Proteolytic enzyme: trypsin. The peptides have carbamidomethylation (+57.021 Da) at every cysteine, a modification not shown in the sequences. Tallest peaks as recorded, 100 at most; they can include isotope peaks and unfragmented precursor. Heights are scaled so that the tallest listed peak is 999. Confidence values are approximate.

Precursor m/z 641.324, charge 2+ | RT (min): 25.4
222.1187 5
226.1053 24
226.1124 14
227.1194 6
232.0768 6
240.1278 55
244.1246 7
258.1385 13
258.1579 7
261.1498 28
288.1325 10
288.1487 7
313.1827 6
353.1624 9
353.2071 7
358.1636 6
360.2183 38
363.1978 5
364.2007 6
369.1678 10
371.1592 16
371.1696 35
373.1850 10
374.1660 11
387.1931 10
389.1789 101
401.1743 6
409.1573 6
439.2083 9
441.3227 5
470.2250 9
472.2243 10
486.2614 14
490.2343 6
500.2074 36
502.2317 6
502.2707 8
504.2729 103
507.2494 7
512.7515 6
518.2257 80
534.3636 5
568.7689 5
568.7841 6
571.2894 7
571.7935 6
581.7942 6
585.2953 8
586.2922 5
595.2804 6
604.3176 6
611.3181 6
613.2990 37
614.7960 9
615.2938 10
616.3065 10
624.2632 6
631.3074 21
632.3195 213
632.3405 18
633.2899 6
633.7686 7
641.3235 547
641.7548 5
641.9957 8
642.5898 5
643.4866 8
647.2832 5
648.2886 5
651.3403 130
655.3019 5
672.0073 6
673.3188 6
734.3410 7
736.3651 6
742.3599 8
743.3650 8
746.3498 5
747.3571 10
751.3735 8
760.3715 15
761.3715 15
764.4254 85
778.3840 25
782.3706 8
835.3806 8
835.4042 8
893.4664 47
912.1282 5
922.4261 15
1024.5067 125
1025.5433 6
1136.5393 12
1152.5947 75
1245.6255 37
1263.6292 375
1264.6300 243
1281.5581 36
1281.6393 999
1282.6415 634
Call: EKMELFGSVNK (prob. 99%)
PTMs: none; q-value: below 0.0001; Measured neutral mass: 1280.633 Da; Order not fixed by the main ion series: N10-K11
Annotation: 261.1498 is y2, 360.2183 is y3, 504.2729 is y5, 651.3403 is y6, 764.4254 is y7, 893.4664 is y8, 1024.5067 is y9, 512.7515 is y9++, 1152.5947 is y10, 389.1789 is b3, 518.2257 is b4, 631.3074 is b5, 835.4042 is b7, 922.4261 is b8, 244.1246 is y2-NH3, 486.2614 is y5-H2O, 371.1696 is b3-H2O, 500.2074 is b4-H2O, 613.2990 is b5-H2O, 760.3715 is b6-H2O, 632.3195 is parent-H2O++, 641.3235 is parent++, 1281.6393 is parent, 761.3715 is b6-H2O M+1, 1282.6415 is parent M+1